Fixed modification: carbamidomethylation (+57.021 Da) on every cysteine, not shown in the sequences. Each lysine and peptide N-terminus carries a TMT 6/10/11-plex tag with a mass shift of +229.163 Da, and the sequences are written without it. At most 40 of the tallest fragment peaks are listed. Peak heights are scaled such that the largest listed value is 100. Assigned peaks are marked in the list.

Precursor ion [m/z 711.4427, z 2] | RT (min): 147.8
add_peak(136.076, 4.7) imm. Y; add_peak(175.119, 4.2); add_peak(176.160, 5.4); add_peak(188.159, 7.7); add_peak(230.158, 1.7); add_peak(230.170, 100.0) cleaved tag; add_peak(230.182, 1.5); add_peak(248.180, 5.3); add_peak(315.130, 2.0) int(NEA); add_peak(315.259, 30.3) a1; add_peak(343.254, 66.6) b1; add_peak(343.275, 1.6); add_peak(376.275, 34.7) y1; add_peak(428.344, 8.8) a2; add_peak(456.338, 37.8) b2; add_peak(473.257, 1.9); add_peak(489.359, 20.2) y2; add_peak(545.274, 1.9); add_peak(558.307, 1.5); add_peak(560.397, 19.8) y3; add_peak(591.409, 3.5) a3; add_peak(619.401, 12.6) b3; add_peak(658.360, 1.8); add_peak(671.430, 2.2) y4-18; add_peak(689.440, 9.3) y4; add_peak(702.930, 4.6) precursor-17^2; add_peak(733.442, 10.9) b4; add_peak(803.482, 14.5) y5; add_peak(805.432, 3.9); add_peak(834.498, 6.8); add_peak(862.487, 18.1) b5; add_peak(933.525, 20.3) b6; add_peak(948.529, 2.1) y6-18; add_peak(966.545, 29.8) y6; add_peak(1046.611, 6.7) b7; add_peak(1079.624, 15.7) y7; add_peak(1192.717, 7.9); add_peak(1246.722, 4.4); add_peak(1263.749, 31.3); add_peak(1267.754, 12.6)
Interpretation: LIYNEALK
Confidence in the match: almost certain
Alternative assignments: n/a
Modified residues: only the fixed ones; Monoisotopic mass: 1420.8695 Da; Precursor mass error: +0.9 ppm; Intensity explained: 82%; Cleavages seen: 7 of 7; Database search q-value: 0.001; Source protein: Protein S100-A6 (S100A6, P06703); Order not fixed by the main ion series: none

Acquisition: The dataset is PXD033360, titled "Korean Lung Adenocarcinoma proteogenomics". This sample is of Homo sapiens origin. Enzyme used for proteolysis: trypsin. Data were collected with HCD fragmentation on Q Exactive.